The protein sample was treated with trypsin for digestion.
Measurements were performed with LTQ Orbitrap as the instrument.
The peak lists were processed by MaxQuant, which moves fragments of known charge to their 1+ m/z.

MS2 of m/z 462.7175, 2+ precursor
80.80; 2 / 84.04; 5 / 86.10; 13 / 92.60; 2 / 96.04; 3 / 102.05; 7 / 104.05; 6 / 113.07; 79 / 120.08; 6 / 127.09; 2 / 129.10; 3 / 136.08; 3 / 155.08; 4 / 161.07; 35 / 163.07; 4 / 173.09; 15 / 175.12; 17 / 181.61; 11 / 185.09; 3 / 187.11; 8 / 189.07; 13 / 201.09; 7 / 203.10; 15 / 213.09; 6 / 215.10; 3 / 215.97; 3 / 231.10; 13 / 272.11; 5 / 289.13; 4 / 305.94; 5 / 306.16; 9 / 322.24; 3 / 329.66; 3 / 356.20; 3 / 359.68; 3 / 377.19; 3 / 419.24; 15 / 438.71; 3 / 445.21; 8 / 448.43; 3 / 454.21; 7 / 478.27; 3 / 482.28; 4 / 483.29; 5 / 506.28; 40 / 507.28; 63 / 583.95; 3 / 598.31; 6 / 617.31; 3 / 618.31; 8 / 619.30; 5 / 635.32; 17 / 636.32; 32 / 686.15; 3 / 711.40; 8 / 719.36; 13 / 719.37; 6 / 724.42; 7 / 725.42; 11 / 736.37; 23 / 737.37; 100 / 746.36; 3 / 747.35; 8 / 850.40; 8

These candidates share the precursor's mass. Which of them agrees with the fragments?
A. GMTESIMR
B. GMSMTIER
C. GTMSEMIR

Pick A, GMTESIMR.

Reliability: confident, 99%
Ions assigned: 506.28 (y4); 161.07 (a2); 736.37 (y6); 175.12 (y1); 635.32 (y5); 419.24 (y3); 189.07 (b2); 86.10 (immonium L/I); 306.16 (y2); 102.05 (immonium E); 104.05 (immonium M); 272.11 (b3-H2O); 84.04 (immonium E-H2O); 289.13 (y2-NH3); 617.31 (y5-H2O); 359.68 (y6-H2O++)